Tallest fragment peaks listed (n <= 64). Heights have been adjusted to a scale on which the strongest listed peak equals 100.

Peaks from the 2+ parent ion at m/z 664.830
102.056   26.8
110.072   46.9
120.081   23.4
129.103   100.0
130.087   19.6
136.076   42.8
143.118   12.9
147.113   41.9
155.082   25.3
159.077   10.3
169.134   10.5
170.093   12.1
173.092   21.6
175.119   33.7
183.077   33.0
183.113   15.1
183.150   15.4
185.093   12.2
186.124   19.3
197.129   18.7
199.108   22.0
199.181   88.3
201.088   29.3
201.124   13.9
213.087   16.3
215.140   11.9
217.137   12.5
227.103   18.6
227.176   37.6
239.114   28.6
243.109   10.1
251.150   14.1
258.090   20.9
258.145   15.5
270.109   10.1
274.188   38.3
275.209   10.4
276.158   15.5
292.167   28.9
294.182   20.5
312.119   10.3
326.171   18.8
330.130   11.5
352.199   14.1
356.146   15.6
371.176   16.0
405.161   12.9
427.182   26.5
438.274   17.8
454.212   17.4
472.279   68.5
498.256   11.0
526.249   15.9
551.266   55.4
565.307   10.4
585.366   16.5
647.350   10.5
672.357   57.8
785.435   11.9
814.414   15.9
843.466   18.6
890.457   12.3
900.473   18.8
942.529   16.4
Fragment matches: 147.113 = y1 +K, 276.158 = y2 +E, 472.279 = y4 +PV, 585.366 = y5 +L, 785.435 = y7 +AE, 900.473 = y8 +D, 201.088 = b2 +EA, 330.130 = b3 +E, 129.103 = y1-H2O, 130.087 = y1-NH3, 258.145 = y2-H2O, 183.077 = b2-H2O, 312.119 = b3-H2O, 102.056 = a1, 173.092 = a2, 326.171 = int(PVE)
Sequence: EAEVDAELPVEK
Conf.: 0.99
Modified residues: none
Chemical formula: C57H93N13O23
Monoisotopic mass: 1327.6507 Da
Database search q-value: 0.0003
Source protein: AMP-activated protein kinase glycogen-binding domain-containing protein (NCU06247, Q7SBR0)
Residues: 302-313
Species: Neurospora crassa
Neutral mass: 1327.645 Da

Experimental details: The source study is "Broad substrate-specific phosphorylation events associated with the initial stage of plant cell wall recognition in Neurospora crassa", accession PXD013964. The sample derives from Neurospora crassa. Digestion was done with trypsin. Analysis was carried out on Q Exactive.